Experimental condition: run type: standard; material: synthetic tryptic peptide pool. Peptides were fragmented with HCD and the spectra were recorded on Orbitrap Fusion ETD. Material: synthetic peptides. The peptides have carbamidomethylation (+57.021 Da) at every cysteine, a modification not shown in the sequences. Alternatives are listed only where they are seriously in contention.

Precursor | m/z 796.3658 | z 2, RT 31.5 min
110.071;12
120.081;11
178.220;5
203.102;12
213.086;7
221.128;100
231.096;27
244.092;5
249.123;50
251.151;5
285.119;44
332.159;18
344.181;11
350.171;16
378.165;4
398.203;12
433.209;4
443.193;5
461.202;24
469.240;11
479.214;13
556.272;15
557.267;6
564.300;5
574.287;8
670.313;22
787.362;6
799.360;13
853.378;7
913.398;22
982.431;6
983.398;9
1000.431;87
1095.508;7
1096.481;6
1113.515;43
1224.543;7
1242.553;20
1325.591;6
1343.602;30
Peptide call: TFTELSNENSALHE
Confidence: very strong, 99%
Modified residues: none
Chemical formula: C67H102N18O27
Monoisotopic mass: 1590.7162 Da
Error: +0.5 ppm
Share of listed intensity explained: 95%
Bonds covered: 11 of 13
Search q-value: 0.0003
Neutral mass: 1590.717 Da
Order not fixed by the main ion series: T1-F2, H13-E14
Interpreted peaks:
110.071 immonium H
120.081 immonium F
203.102 internal TE-CO
213.086 internal TE-H2O
221.128 a2+
231.096 internal TE
244.092 internal NE
249.123 b2+
251.151 internal LH
285.119 y2+
332.159 b3-H2O+
344.181 internal TEL
350.171 b3+
378.165 internal FTE
398.203 y3+
461.202 b4-H2O+
469.240 y4+
479.214 b4+
556.272 y5+
557.267 y10++
574.287 b5-H2O+
670.313 y6+
787.362 prec-H2O++
799.360 y7+
913.398 y8+
983.398 y9-NH3+
1000.431 y9+
1095.508 y10-H2O+
1096.481 y10-NH3+
1113.515 y10+
1224.543 y11-H2O+
1242.553 y11+
1325.591 y12-H2O+
1343.602 y12+